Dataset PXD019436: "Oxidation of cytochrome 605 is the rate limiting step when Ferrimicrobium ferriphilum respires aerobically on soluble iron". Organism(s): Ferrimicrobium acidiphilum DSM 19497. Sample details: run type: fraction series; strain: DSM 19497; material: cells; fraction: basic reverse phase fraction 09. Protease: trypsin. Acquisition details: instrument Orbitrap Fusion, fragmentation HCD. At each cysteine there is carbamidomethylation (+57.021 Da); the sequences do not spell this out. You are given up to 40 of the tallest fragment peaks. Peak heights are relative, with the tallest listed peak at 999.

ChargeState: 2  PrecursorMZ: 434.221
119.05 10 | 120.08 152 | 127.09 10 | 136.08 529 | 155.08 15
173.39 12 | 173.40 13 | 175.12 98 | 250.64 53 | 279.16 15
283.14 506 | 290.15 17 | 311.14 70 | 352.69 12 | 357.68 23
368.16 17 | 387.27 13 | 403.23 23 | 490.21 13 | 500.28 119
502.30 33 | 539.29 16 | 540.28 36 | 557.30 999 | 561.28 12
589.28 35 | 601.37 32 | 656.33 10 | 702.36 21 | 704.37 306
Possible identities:
- YFGPLDR	0.99
Modifications: none
Monoisotopic mass: 866.4287 Da
Explained intensity: 93%
Bond coverage: 6 of 6
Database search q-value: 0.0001
Protein's organism: Ferrimicrobium acidiphilum
Measured neutral mass: 866.427 Da
Stretches of unproven order: none
Peaks accounted for: 175.12 y1+, 290.15 y2+, 403.23 y3+, 500.28 y4+, 250.64 y4++, 557.30 y5+, 279.16 y5++, 704.37 y6+, 352.69 y6++, 311.14 b2+, 368.16 b3+, 539.29 y5-H2O+, 540.28 y5-NH3+, 283.14 a2+, 127.09 GP-CO internal, 155.08 GP internal, 120.08 immonium F, 136.08 immonium Y